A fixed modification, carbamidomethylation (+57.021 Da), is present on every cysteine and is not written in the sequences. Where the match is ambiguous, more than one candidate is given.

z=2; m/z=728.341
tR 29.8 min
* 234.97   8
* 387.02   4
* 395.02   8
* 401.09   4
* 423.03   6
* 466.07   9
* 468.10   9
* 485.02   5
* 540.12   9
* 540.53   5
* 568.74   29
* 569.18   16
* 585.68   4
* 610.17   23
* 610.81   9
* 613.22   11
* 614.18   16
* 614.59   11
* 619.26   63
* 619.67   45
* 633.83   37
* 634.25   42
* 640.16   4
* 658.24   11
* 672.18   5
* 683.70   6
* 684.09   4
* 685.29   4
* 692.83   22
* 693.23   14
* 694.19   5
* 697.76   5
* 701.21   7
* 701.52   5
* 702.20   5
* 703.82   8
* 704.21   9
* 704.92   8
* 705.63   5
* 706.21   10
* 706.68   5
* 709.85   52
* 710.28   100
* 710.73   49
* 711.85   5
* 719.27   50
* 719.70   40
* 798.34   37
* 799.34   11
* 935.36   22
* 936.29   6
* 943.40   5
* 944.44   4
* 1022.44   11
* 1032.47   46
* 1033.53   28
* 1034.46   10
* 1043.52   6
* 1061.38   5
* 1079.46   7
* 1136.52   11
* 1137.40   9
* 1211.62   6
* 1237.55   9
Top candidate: AFTGGSHANFAGYR, probability 99%
Mods: none | Molecular formula: C65H90N20O19 | Calculated monoisotopic mass: 1454.6691 Da | Intensity explained: 44% | Bond coverage: 10 of 13 | Order taken from the database: A8-N9, G12-R14
Labelled peaks: 395.02 -> y3, 466.07 -> y4, 468.10 -> y8++, 540.12 -> y10++, 568.74 -> y11++, 613.22 -> y5, 619.26 -> y12++, 640.16 -> b7-H2O, 658.24 -> b7, 692.83 -> y13++, 701.21 -> a8, 710.28 -> y6-NH3, 719.27 -> precursor-H2O++, 798.34 -> y7, 799.34 -> y7 isotope, 935.36 -> y8, 936.29 -> y8 isotope, 1022.44 -> y9, 1043.52 -> b11-H2O, 1079.46 -> y10, 1136.52 -> y11, 1137.40 -> y11 isotope, 1237.55 -> y12

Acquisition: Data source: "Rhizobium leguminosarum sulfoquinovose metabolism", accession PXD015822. Organism: Rhizobium cf. leguminosarum. Protease: trypsin. Peptides were fragmented with CID and the spectra were recorded on LTQ Orbitrap Elite. The fragment scans are low resolution (about ±0.5 m/z).